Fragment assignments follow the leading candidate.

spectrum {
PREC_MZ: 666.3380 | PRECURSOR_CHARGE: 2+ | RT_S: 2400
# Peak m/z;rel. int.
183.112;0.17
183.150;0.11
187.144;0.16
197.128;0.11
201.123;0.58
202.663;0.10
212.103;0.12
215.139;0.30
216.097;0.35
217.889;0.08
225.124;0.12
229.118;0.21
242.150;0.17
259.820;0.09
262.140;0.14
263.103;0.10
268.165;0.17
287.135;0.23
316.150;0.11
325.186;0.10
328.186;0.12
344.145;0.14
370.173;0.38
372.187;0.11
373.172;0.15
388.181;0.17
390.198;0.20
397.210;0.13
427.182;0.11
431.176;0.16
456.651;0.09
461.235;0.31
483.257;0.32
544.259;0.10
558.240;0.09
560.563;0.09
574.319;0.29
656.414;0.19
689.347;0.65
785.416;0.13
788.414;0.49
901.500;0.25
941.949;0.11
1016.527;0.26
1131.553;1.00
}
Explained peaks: 1131.553 y10, 689.347 y6, 201.123 b2, 788.414 y7, 461.235 y4, 574.319 y5, 1016.527 y9, 901.500 y8, 229.118 int DL, 390.198 y3, 183.112 b2-H2O, 431.176 b4, 373.172 y3-NH3, 344.145 int DDL, 262.140 y2, 328.186 int DLV, 316.150 b3, 372.187 y3-H2O, 544.259 b5
Rank 1: TVDDLVDLAQDK - firm, 99%
Chemical formula: C56H94N14O23
Calculated mass: 1330.6616 Da
Precursor mass error: -0.1 ppm
Share of listed intensity explained: 57%
Organism: Chlorobaculum tepidum
Measured neutral mass: 1330.661 Da

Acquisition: organism=Chlorobaculum tepidum TLS. Recorded for this sample: material: extracellular sulfur globules; time: 20 hours post incubation. The proteins had been digested by trypsin. The peptide ions were fragmented by HCD.